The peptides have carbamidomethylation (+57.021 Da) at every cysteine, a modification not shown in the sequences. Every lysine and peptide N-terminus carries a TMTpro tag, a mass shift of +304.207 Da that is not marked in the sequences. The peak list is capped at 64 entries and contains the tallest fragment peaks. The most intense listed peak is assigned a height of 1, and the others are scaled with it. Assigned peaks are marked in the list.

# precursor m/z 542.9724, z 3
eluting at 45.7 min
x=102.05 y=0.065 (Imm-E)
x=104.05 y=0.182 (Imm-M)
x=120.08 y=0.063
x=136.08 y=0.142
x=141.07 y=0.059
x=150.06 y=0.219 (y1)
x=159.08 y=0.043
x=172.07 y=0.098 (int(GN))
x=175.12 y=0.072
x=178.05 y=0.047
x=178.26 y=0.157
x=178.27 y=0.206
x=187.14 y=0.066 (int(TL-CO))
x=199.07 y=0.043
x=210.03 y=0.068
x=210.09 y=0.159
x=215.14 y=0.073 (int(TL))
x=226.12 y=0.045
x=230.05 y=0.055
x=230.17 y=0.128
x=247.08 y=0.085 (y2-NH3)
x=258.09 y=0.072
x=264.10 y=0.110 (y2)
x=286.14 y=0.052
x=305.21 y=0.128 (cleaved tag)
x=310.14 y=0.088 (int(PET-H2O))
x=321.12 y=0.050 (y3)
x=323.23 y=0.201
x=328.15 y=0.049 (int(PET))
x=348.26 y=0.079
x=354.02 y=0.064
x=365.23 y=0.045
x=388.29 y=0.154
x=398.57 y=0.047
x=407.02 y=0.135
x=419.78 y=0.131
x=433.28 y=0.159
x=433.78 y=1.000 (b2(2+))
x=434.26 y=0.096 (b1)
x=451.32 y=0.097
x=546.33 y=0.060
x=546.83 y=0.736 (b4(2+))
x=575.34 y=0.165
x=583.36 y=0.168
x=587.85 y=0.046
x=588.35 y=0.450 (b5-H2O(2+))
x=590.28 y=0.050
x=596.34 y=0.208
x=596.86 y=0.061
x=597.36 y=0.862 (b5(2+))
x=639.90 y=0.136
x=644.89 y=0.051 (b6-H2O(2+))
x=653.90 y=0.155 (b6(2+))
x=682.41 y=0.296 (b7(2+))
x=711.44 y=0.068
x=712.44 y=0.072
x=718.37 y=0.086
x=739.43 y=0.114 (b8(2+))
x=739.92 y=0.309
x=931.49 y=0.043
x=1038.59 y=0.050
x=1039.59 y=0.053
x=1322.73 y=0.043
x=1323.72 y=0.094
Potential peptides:
1) EKPETLGNM, probability 99%
Modified residues: only the fixed ones
Formula: C58[13C]14H121N13[15N]4O22S
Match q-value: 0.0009
Source protein: Large ribosomal subunit protein uL3-like (Rpl3l, E9PWZ3)
Location: 399-407
Observed mass: 1625.895 Da
Residues whose order the peaks leave open: P3-E4

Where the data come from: The sample under study is from Mus musculus. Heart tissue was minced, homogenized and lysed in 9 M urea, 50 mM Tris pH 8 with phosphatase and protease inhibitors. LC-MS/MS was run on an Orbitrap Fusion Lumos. Recorded for this sample: material: heart. The protease used was trypsin. The measurements used Orbitrap Fusion Lumos as the mass spectrometer and HCD for fragmentation.